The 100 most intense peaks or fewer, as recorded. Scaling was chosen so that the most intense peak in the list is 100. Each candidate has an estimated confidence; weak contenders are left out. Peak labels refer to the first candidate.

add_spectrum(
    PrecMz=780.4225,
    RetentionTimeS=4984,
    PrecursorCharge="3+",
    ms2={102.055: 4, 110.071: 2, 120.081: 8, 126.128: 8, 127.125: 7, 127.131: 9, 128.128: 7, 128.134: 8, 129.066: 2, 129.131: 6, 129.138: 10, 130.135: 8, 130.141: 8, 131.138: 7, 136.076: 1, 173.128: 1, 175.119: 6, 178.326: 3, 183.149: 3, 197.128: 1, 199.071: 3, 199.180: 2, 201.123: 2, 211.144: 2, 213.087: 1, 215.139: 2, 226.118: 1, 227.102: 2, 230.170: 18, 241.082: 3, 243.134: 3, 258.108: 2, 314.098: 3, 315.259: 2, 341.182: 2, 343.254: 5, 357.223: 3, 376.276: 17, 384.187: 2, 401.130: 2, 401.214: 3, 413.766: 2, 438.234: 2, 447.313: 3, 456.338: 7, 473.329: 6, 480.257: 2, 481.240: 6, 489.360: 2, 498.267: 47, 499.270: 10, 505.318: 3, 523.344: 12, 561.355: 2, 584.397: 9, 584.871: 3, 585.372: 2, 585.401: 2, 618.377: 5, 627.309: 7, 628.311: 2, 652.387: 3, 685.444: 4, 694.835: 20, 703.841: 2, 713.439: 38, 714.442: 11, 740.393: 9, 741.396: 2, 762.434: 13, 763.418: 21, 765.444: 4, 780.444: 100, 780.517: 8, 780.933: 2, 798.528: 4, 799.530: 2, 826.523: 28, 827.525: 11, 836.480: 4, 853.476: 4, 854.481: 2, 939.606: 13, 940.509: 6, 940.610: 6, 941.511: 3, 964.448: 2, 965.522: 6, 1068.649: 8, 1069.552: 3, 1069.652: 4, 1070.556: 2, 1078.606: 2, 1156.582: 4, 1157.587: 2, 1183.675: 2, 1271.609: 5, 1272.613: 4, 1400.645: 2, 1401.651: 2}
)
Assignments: imm E (102.055), tag reporter (126.128), tag reporter (127.125), tag reporter (127.131), tag reporter (128.128), tag reporter (128.134), tag reporter (129.131), tag reporter (129.138), tag reporter (130.135), tag reporter (130.141), tag reporter (131.138), internal SL-CO (173.128), y1+ (175.119), internal SL (201.123), internal EI-CO (215.139), internal EP (227.102), tag ion (230.170), internal EI (243.134), internal QE (258.108), a1+ (315.259), b1+ (343.254), y3-NH3+ (384.187), y3+ (401.214), b2+ (456.338), y4-H2O+ (480.257), y4-NH3+ (481.240), y4+ (498.267), y4+ M+1 (499.270), b3+ (584.397), b3+ M+1 (585.401), y5+ (627.309), y5+ M+1 (628.311), a4+ (685.444), b4+ (713.439), b4+ M+1 (714.442), y6+ (740.393), y6+ M+1 (741.396), a5+ (798.528), a5+ M+1 (799.530), b5+ (826.523), b5+ M+1 (827.525), y7+ (853.476), y7+ M+1 (854.481), b6+ (939.606), y8+ (940.509), b6+ M+1 (940.610), y8+ M+1 (941.511), b7+ (1068.649), y9+ (1069.552), b7+ M+1 (1069.652), y9+ M+1 (1070.556), y10+ (1156.582), y10+ M+1 (1157.587), b8+ (1183.675), y11+ (1271.609), y11+ M+1 (1272.613), y12+ (1400.645), y12+ M+1 (1401.651)
Top candidate: [TMT6plex]-LLQEILEN[Deamidated]SESLLEPPER
Confidence: confident
Molecular formula: C100[13C]4H172N23[15N]O36 | Calculated mass: 2338.2471 Da | Intensity explained: 58% | Bond coverage: 16 of 17 | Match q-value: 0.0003 | Observed mass: 2338.246 Da

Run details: Taxon: Mus musculus. Sample conditions: strain: C57BL/6J; material: quadriceps muscle; extract: TiO2 phosphopeptide enrichment (acetyl-lysine flow-through); sex: male; mixed groups: young, aged, aged + Corylin, pooled reference. The peptides come from proteins digested with trypsin. Acquisition instrument: Orbitrap Fusion Lumos.